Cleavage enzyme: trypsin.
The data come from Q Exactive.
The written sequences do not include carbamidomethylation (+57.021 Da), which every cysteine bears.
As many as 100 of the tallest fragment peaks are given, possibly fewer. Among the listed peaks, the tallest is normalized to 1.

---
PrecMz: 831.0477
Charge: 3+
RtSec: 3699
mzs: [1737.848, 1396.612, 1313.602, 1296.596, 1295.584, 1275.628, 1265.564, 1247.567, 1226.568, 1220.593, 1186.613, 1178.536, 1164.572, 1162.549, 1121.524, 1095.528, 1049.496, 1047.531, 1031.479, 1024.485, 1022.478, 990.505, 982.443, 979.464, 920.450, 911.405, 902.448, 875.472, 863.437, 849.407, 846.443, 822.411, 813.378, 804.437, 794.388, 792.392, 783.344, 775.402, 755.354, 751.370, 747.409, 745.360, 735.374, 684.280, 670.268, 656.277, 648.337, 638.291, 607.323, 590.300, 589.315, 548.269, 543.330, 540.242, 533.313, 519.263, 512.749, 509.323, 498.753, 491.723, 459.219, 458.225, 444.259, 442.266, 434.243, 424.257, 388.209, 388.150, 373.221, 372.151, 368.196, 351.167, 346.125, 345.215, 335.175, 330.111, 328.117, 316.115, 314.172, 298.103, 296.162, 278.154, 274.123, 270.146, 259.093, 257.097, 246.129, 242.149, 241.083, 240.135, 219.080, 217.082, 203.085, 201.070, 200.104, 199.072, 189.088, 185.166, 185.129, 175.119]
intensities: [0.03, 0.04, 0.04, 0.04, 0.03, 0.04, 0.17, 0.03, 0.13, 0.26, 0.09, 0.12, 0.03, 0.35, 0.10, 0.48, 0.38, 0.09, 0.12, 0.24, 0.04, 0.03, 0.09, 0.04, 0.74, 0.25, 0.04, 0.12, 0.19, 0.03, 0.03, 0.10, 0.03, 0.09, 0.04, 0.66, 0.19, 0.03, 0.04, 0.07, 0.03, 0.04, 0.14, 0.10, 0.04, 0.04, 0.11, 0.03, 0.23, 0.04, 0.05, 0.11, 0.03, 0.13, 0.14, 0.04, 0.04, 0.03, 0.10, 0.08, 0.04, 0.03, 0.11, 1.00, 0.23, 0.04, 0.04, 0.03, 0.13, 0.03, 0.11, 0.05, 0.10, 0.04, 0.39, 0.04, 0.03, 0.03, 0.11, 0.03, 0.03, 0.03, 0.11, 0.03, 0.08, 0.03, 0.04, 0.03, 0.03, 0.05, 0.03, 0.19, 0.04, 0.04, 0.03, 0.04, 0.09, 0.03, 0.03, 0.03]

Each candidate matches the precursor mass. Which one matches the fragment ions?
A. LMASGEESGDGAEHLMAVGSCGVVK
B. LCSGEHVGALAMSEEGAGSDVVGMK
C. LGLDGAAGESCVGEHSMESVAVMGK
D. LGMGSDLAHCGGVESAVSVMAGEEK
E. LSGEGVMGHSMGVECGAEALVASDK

The peptide is LCSGEHVGALAMSEEGAGSDVVGMK (B). The b and y ion matches total 0 for A, 24 for B, 2 for C, 1 for D and 1 for E.

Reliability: confident, 99%
Fragment ions:
278.154 y(2)
335.175 y(3)
434.243 y(4)
533.313 y(5)
648.337 y(6)
735.374 y(7)
368.196 y(7)++
792.392 y(8)
863.437 y(9)
920.450 y(10)
1049.496 y(11)
1178.536 y(12)
1265.564 y(13)
1396.612 y(14)
274.123 b(2)
684.280 b(6)
783.344 b(7)
911.405 b(9)
1024.485 b(10)
512.749 b(10)++
1095.528 b(11)
548.269 b(11)++
1226.568 b(12)
1313.602 b(13)
902.448 y(10)-H2O
1031.479 y(11)-H2O
1247.567 y(13)-H2O
1295.584 b(13)-H2O
246.129 a(2)
755.354 a(7)
185.129 internal AL
189.088 internal SE-CO
199.072 internal SE-H2O
201.070 internal MS-H2O
203.085 internal AM
217.082 internal SE
219.080 internal MS
241.083 internal EE-H2O
259.093 internal EE
298.103 internal EEG-H2O
314.172 internal DVV
316.115 internal EEG
328.117 internal SEE-H2O
346.125 internal SEE
1296.596 b(13)-H2O M+1
Apparently also in the isolation window: AGISFGKDDMVVPPTK (2+), giving b(3) 242.149, y(3) 345.215, y(4) 442.266, y(11) 1186.613, b(12) 1220.593